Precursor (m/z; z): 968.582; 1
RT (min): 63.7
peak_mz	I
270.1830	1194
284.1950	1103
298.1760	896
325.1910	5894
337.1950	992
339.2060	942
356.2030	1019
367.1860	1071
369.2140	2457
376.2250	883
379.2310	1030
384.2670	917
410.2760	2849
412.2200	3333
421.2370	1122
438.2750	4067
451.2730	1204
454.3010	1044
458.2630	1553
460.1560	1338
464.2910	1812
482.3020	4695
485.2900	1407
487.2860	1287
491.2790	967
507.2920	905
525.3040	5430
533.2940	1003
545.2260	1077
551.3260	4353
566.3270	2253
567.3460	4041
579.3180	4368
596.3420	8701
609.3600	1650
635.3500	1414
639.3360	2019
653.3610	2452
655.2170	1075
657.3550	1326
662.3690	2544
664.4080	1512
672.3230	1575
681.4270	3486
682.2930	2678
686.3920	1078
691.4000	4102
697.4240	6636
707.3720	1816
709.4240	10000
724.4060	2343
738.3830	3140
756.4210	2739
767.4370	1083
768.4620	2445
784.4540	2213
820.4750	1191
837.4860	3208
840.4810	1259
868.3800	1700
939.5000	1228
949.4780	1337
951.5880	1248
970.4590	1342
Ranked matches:
* ALSPINIQL, probability 0.90
* PSLALNIIQ, probability 0.05
The evidence is split between these peptides.
Elemental formula: C44H77N11O13
Protein match: WD repeat-containing and planar cell polarity effector protein fritz homolog (WDPCP, O95876)
Species: Homo sapiens
Neutral mass: 967.575 Da
Identified fragments (top candidate):
  298.1760 internal LSP
  325.1910 internal PIN
  369.2140 b4
  412.2200 internal SPIN
  438.2750 internal PINI
  454.3010 a5
  464.2910 b5-18
  482.3020 b5
  487.2860 y4
  566.3270 internal PINIQ
  579.3180 b6-17
  596.3420 b6
  681.4270 a7
  697.4240 y6
  709.4240 b7
  767.4370 y7-17
  784.4540 y7
  837.4860 b8

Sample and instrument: The sample was prepared from Homo sapiens. Sample details: material: pancreatic islets; clinical group: non-diabetic donor; treatment: none (untreated); extract: HLA class I-bound peptides (W6/32 immunoprecipitation). The samples were not digested with a protease. The instrument in this experiment was timsTOF SCP.